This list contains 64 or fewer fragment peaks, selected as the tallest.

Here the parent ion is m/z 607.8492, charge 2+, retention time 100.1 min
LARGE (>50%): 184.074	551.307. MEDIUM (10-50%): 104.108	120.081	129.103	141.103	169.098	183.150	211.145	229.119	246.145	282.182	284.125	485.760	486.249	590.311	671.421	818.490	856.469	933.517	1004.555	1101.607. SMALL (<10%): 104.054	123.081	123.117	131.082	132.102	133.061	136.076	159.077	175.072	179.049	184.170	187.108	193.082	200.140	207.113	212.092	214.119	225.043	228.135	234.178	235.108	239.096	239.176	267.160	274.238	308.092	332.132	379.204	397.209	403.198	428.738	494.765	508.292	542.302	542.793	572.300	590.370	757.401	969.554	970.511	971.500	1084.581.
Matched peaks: 132.102 [y1 +L] | 246.145 [y2 +N] | 671.421 [y6] | 818.490 [y7 +F] | 933.517 [y8 +D] | 1004.555 [y9 +A] | 1101.607 [y10 +P] | 551.307 [y10++] | 211.145 [b2 +LP] | 282.182 [b3 +A] | 397.209 [b4 +D] | 757.401 [b7 +FGR] | 379.204 [b7++] | 969.554 [b9 +LV] | 542.302 [b10++ +N] | 228.135 [y2-H2O] | 229.119 [y2-NH3] | 1084.581 [y10-NH3] | 542.793 [y10-NH3++] | 183.150 [a2] | 141.103 [int PA-CO] | 169.098 [int PA] | 214.119 [int VN] | 284.125 [int PAD] | 120.081 [imm(F)]
Matches: {"LPADFGRLVNL": 0.95}
Chemical formula: C56H91N15O15; Theoretical neutral mass: 1213.6819 Da; Precursor mass error: +1.6 ppm; Explained intensity: 56%; Bond coverage: 8 of 10; Source protein: Leucine-rich repeat-containing protein 59 (Lrrc59, Q922Q8); Protein positions: 77-87; Taxon: Mus musculus; Measured neutral mass: 1213.684 Da; Order not fixed by the main ion series: G6-R7, L8-V9

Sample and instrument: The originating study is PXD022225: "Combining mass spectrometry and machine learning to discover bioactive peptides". Origin (species): Mus musculus. No enzymatic digestion preceded the measurement of these peptides. Method used for fragmentation: HCD.